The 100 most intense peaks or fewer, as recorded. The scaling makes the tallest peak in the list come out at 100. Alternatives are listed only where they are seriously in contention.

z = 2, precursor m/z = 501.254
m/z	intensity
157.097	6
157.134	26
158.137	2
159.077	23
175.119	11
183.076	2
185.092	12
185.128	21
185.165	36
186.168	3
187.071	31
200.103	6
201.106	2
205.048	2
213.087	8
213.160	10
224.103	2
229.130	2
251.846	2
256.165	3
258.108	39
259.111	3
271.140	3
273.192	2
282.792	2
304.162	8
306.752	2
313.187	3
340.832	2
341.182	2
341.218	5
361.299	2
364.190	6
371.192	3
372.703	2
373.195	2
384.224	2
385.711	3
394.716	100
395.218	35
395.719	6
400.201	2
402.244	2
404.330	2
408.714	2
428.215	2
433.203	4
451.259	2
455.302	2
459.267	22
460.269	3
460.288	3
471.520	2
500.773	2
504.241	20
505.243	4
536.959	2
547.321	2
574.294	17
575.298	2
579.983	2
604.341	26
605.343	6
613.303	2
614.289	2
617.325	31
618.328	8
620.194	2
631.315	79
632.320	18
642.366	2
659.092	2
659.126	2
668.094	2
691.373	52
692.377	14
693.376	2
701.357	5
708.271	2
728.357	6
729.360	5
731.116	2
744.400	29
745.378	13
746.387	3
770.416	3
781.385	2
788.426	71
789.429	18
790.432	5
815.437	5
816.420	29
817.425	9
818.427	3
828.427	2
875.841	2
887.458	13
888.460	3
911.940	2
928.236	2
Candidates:
1. GVVDGDAAAAR | 99%
Mods: none
Elemental formula: C40H68N14O16
Theoretical neutral mass: 1000.4938 Da
Backbone bonds with an ion: 6 of 10
From protein: Uncharacterized protein (CHLRE_10g461700v5, A0A2K3DBX6)
Order not fixed by the main ion series: G1-V2
Annotated peaks: y7 (631.315), y5 (459.267), y7 isotope (632.320), y6 (574.294), y1 (175.119), b2 (157.097), y5 isotope (460.269), b3 (256.165), b4 (371.192), y6 isotope (575.298), y7-H2O (613.303), b5 (428.215), y2-NH3 (229.130)
Looks chimeric with: LAAQLAEER, charge 2, m/z 500.78; its peaks: b2 (185.128), y2 (304.162), b4 (384.224), y3 (433.203), y4 (504.241), y5 (617.325), y6 (745.378), y7 (816.420), y8 (887.458)

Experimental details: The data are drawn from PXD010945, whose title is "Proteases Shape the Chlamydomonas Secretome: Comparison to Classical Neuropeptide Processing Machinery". Sampled organism(s): Chlamydomonas reinhardtii. Recorded for this sample: material: soluble secretome of mating gametes; extract: SDS-PAGE gel slice, tryptic digest. Cleavage enzyme: trypsin. The instrument was Orbitrap Fusion.